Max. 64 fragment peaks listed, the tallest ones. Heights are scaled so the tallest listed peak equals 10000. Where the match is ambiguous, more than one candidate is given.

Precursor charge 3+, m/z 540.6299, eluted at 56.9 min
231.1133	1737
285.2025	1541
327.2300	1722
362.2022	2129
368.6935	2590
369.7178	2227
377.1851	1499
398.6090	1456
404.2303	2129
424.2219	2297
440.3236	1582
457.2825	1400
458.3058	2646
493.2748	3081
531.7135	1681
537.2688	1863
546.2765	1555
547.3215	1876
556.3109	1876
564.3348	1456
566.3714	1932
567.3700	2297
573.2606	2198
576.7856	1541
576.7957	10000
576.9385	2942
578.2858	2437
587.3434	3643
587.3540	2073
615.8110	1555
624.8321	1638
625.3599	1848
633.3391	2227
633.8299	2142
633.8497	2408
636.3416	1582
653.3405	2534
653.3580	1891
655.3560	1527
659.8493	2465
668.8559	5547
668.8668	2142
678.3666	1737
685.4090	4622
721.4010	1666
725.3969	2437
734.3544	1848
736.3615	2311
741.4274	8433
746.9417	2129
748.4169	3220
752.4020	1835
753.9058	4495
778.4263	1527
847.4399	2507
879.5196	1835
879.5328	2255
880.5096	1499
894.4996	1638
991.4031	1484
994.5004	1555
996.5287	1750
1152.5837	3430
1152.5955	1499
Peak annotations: 734.35 y6 | 847.44 y7 +L | 424.22 y7 2+ | 994.50 y8 +F | 1152.58 y10 +GT | 576.80 y10 2+ | 633.34 y11 2+ +L | 668.86 y12 2+ +A | 725.40 y13 2+ +L | 753.91 y14 2+ +G | 285.20 y2-H2O | 624.83 y11-NH3 2+ | 659.85 y12-H2O 2+
Proposed peptides:
#1 LGLALGTFLDMQGKR (confidence 99%)
Cleavages seen: 8 of 14 | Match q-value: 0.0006 | Source protein: Phosphoglucomutase/phosphomannomutase (NEF87_004644, A0ABY6I0Y3) | Protein's organism: Candidatus Lokiarchaeum | Neutral mass: 1618.868 Da | Residues whose order the peaks leave open: G6-T7, D10-R15

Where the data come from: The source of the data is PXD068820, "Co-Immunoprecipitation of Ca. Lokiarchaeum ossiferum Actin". The specimen is from Candidatus Lokiarchaeum ossiferum. Conditions of this sample: material: formaldehyde-crosslinked cell lysate; treatment: IgG beads (control); extract: immunoprecipitation, on-bead digest. The protease here was trypsin. Source instrument: timsTOF HT.